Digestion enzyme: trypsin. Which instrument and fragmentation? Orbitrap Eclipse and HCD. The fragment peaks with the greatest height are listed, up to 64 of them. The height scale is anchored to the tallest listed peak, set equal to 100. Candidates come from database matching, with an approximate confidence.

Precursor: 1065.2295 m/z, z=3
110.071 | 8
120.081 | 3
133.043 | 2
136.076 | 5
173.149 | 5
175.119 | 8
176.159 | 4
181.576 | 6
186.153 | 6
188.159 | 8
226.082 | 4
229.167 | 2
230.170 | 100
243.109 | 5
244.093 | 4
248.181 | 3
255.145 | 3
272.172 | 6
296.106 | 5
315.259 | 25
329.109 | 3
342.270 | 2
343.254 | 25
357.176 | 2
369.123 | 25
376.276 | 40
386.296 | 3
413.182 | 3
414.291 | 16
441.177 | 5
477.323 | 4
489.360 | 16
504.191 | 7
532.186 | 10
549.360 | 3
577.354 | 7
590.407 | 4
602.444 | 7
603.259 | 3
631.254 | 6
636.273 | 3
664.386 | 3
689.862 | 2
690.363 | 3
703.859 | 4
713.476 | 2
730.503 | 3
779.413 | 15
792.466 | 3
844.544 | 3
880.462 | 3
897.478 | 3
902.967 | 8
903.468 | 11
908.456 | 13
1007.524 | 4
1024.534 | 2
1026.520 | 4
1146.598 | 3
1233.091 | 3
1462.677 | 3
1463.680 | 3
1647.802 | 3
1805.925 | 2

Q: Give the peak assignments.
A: 376.28 -> y1 +K(tmt), 489.36 -> y2 +I, 602.44 -> y3 +L, 730.50 -> y4 +Q, 844.54 -> y5 +N, 343.25 -> b1 +(tmt)-I, 414.29 -> b2 +A, 577.35 -> b3 +Y, 664.39 -> b4 +S, 779.41 -> b5 +D, 908.46 -> b6 +E, 1007.52 -> b7 +V, 703.86 -> b10²⁺ +RNE, 902.97 -> b14²⁺, 713.48 -> y4-NH3, 1146.60 -> b8-NH3, 315.26 -> a1, 386.30 -> a2, 549.36 -> a3, 880.46 -> a6, 243.11 -> int. AGN, 244.09 -> int. GDA, 357.18 -> int. NEL, 136.08 -> imm Y, 230.17 -> tag ion, 903.47 -> b14²⁺ M+1

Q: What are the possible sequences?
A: (tmt)-IAYSDEVRNELLGDAGNSSENQLIK(tmt)
Assignment confidence: 0.99
Also possible: none

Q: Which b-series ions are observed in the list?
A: b1, b2, b3, b4, b5, b6, b7, b10 and b14.

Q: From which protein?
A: Vesicle transport through interaction with t-SNAREs homolog 1A (Vti1a, Q5FWJ7), residues 93 to 117.

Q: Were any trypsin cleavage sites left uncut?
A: The number of missed sites is 1: after R8.